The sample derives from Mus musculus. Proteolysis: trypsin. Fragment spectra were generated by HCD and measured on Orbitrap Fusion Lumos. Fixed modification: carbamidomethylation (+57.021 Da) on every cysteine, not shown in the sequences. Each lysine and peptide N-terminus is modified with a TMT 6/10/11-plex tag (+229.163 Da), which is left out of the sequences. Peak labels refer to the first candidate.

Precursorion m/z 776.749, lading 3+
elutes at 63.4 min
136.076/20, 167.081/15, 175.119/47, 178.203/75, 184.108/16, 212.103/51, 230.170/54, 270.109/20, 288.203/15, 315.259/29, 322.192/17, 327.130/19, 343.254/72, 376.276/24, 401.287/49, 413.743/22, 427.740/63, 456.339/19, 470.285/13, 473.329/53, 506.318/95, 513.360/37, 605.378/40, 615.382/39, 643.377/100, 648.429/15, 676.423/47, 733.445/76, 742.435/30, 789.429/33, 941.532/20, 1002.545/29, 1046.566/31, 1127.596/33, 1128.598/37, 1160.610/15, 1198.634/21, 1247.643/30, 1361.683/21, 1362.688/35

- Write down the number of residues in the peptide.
  20 amino acid residues.

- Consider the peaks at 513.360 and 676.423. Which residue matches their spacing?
  Gap 163.063: tyrosine (Y), residue mass 163.063.

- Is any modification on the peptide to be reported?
  None to report.

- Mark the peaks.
  175.119 [y1], 288.203 [y2], 401.287 [y3], 605.378 [y5], 742.435 [y6], 941.532 [y8], 1127.596 [y10], 1198.634 [y11], 343.254 [b1], 456.339 [b2], 513.360 [b3], 676.423 [b4], 733.445 [b5], 1002.545 [b8], 315.259 [a1], 648.429 [a4], 212.103 [internal GPG], 270.109 [internal PGD], 327.130 [internal GPGD], 136.076 [Y immonium], 230.170 [whole tag], 1128.598 [y10 13C]

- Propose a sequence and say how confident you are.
  * LLGYGPGDQAGEAQHGFLLR | 99%

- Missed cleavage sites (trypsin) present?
  Missed cleavages: none.

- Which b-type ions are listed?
  b1, b2, b3, b4, b5 and b8.